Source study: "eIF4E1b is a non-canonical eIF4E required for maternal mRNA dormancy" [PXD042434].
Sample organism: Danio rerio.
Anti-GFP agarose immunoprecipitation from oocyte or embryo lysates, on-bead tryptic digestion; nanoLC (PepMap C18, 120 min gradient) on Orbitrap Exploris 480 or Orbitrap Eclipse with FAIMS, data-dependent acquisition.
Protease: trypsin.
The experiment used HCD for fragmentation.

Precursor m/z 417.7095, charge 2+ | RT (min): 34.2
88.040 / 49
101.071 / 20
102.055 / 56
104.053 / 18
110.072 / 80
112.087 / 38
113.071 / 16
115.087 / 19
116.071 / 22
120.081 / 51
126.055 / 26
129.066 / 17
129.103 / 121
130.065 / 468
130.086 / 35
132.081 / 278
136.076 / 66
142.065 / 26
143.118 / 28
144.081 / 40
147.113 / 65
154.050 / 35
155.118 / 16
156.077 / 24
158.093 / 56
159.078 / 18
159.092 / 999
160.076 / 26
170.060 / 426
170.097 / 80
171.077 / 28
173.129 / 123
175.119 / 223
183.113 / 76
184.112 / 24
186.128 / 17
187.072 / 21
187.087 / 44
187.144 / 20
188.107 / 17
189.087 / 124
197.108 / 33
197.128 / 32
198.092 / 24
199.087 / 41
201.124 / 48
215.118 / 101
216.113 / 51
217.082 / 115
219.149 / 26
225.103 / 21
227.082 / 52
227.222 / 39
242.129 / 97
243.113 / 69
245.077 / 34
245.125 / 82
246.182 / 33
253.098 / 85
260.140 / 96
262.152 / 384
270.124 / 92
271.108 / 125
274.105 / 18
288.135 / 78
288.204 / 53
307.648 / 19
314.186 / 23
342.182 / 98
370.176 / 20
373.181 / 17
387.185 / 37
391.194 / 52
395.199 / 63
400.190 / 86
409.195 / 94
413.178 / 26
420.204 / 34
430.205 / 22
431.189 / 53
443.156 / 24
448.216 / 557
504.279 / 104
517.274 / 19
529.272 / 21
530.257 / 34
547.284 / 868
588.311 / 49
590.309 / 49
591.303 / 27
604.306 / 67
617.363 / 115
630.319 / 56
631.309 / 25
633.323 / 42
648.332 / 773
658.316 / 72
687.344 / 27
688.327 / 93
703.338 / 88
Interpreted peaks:
ion	m/z
y1	175.119
y2	262.152
y3	391.194
y4	448.216
y5	547.284
y6	648.332
b2	288.135
y1-NH3	158.093
y2-NH3	245.125
y3-H2O	373.181
y4-H2O	430.205
y4-NH3	431.189
y5-H2O	529.272
y5-NH3	530.257
y6-H2O	630.319
y6-NH3	631.309
b2-H2O	270.124
a2	260.140
parent-NH3++	409.195
internal GE-CO	159.078
internal TV-CO	173.129
internal TV-H2O	183.113
internal GE	187.072
internal ES-CO	189.087
internal TV	201.124
internal ES	217.082
internal GES	274.105
internal TVGE	387.185
Imm-E	102.055
Imm-R-NH3	112.087
Imm-W	159.092
Proposed peptides:
* WTVGESR	confident
Modified residues: none; Elemental formula: C36H55N11O12; Intensity explained: 55%; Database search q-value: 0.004; Observed mass: 833.404 Da; Order not fixed by the main ion series: none